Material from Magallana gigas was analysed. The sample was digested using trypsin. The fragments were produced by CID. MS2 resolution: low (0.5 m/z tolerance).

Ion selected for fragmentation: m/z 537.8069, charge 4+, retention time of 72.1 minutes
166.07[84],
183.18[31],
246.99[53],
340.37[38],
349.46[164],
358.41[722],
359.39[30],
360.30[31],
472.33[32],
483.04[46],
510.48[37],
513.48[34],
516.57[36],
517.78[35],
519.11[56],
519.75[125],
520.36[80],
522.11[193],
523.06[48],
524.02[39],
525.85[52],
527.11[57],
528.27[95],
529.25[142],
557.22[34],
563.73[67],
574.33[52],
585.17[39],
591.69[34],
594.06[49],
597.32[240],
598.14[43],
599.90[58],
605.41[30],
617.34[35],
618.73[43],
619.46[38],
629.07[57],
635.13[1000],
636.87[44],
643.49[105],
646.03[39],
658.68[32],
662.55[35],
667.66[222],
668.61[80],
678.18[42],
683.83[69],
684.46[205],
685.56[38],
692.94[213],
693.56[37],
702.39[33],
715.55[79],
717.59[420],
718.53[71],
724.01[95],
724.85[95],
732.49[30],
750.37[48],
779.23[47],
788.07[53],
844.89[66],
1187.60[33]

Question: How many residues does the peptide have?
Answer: Residue count: 18.

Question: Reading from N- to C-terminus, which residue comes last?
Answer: K, lysine.

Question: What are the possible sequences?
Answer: VM[+15.9949]ITLQLFDKIDPEKLTK
P(correct): 99%

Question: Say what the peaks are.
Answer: b2 (246.99); b3 (360.30); y13-18^3+ (519.75); b5 (574.33); y10^2+ (594.06); y15^3+ (597.32); y16^3+ (635.13); y11^2+ (667.66); b6-18 (684.46); b6-18 isotope (685.56); b6 (702.39); b12^2+ (717.59); y12^2+ (724.01); y13^2+ (788.07); b10-18 (1187.60)